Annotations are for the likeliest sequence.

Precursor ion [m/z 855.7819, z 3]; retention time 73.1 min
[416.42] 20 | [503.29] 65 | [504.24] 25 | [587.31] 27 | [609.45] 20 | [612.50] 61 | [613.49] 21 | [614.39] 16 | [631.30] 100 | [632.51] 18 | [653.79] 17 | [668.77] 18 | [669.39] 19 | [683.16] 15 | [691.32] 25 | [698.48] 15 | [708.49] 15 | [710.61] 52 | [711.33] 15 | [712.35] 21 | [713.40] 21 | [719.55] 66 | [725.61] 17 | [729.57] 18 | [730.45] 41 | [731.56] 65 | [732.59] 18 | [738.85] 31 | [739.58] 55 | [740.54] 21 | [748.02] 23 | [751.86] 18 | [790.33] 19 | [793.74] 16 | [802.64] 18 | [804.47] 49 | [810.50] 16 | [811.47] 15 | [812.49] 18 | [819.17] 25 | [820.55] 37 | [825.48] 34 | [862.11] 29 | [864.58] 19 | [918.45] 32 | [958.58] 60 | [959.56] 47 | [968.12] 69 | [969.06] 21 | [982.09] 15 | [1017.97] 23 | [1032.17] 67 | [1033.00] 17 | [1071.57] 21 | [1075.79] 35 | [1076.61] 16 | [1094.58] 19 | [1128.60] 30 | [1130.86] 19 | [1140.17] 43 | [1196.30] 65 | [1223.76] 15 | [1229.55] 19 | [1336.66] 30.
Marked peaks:
y4: 503.29
y4 isotope: 504.24
b10^2: 612.50
y5: 631.30
b11^2: 668.77
y6-NH3: 713.40
b12^2: 719.55
y6: 730.45
b13-H2O^2: 738.85
b13^2: 748.02
b14^2: 804.47
b15^2: 862.11
b7: 864.58
b16^2: 918.45
y8: 958.58
b17^2: 968.12
b18^2: 1032.17
y9: 1071.57
b19^2: 1075.79
b9: 1094.58
y10: 1128.60
b21^2: 1196.30
y11: 1229.55
b11: 1336.66
Peptide candidates:
#1 LQVEH(cam)TVTEEITGIDLVQSQIR - 0.15
#2 LQVEHTVTE(cam)EITGIDLVQSQIR - 0.10
#3 LQVE(cam)HTVTEEITGIDLVQSQIR - 0.05
Same sequence; the site is what is uncertain.
Neutral mass: 2564.324 Da

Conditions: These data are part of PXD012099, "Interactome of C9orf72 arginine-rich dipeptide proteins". Sample species: Drosophila melanogaster. Experimental condition: material: brain (adult neurons); genotype: elavGS-driven polyGR (90-100 repeats) with GSTAP tag; treatment: bait: polyGR; extract: tandem affinity purification (GSTAP). Cleavage enzyme: trypsin. Fragmentation was carried out by CID, with LTQ Orbitrap Velos as the instrument. Expect fragment mass errors of up to 0.5 m/z.